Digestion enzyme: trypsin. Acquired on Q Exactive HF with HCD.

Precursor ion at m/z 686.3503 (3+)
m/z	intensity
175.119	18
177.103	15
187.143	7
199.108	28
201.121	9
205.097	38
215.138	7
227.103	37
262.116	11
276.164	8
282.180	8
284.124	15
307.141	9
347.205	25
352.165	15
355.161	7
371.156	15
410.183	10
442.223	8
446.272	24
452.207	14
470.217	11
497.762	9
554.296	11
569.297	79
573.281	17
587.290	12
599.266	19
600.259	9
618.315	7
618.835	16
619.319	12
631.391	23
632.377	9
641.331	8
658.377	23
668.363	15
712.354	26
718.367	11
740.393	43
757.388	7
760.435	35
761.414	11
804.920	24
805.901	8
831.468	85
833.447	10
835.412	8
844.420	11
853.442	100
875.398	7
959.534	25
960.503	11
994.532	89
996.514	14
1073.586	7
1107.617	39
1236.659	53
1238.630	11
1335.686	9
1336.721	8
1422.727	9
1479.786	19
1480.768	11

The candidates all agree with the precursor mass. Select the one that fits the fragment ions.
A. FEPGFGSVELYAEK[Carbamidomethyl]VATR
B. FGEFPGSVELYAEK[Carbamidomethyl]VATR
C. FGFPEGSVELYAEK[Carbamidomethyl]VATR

Option C. The matched b and y ions number 15 for A, 16 for B and 18 for C.

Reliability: probable, 85%
Ion assignments:
mz,ion
175.119,y1
177.103,a2
199.108,PE-CO internal
205.097,b2
227.103,PE internal
276.164,y2
284.124,PEG internal
347.205,y3
352.165,b3
371.156,PEGS internal
446.272,y4
569.297,y15^3+
599.266,PEGSVE internal
618.315,y16^3+
618.835,y10^2+
631.391,y5
668.363,y11^2+
740.393,y13^2+
760.435,y6
804.920,y14^2+
831.468,y7
853.442,y15^2+
994.532,y8
1107.617,y9
1236.659,y10
1479.786,y13